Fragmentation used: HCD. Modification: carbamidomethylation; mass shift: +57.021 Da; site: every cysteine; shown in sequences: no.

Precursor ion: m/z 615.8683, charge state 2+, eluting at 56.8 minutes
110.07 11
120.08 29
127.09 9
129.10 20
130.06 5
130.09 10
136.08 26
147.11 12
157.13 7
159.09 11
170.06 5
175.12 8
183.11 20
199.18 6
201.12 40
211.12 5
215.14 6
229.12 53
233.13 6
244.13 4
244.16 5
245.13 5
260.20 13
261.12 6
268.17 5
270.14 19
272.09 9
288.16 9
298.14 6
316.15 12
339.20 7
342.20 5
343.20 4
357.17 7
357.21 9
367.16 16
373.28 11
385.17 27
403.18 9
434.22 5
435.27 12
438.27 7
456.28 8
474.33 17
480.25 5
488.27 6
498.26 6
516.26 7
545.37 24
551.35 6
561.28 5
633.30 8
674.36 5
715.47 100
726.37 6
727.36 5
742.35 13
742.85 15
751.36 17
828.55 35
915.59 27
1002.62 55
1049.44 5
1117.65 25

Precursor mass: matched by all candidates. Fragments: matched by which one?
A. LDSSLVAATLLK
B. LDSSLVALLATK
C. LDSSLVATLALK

Answer: A, LDSSLVAATLLK.

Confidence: 0.99
Fragment assignments: 147.11 y1 | 260.20 y2 | 373.28 y3 | 474.33 y4 | 545.37 y5 | 715.47 y7 | 828.55 y8 | 915.59 y9 | 1002.62 y10 | 1117.65 y11 | 229.12 b2 | 316.15 b3 | 403.18 b4 | 516.26 b5 | 129.10 y1-H2O | 130.09 y1-NH3 | 298.14 b3-H2O | 385.17 b4-H2O | 498.26 b5-H2O | 201.12 a2 | 288.16 a3 | 488.27 a5 | 215.14 internal-TL | 244.13 internal-AAT | 343.20 internal-VAAT | 357.21 internal-AATL